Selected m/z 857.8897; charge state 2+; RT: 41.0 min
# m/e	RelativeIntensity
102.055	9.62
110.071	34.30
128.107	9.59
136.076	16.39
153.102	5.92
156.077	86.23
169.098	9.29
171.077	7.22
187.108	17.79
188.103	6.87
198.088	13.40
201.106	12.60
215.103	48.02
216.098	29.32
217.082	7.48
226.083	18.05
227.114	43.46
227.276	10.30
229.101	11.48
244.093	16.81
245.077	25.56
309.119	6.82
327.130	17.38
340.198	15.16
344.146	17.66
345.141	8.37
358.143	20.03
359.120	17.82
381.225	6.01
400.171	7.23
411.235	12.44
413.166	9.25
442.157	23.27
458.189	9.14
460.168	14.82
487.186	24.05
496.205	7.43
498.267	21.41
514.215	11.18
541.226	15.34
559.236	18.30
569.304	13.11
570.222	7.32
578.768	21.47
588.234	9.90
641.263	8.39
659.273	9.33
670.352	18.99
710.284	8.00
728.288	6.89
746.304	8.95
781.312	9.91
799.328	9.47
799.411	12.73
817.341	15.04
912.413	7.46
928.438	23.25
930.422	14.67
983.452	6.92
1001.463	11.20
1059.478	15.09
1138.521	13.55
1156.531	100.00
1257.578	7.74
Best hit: VDENTPMEETASALAH
Probability: 0.90
PTMs: none
Intensity explained: 76%
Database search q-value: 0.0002
Order not fixed by the main ion series: V1-D2
Ion assignments:
* 102.055 = Imm-E
* 110.071 = Imm-H
* 156.077 = y1
* 187.108 = a2
* 188.103 = internal NT-CO
* 198.088 = internal NT-H2O
* 201.106 = internal PM-CO
* 215.103 = b2
* 216.098 = internal NT
* 217.082 = internal DE-CO
* 226.083 = internal EN-H2O
* 227.114 = y2
* 229.101 = internal PM
* 244.093 = internal EN
* 245.077 = internal DE
* 327.130 = internal ENT-H2O
* 340.198 = y3
* 344.146 = b3
* 345.141 = internal ENT
* 358.143 = internal PME
* 359.120 = internal DEN
* 411.235 = y4
* 458.189 = b4
* 460.168 = internal DENT
* 487.186 = internal PMEE
* 498.267 = y5
* 541.226 = b5-H2O
* 559.236 = b5
* 569.304 = y6
* 578.768 = y11^2
* 588.234 = internal PMEET
* 659.273 = internal PMEETA
* 670.352 = y7
* 928.438 = y9
* 1059.478 = y10
* 1138.521 = y11-H2O
* 1156.531 = y11
* 1257.578 = y12

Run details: Protease used: trypsin. The spectra were recorded with HCD fragmentation.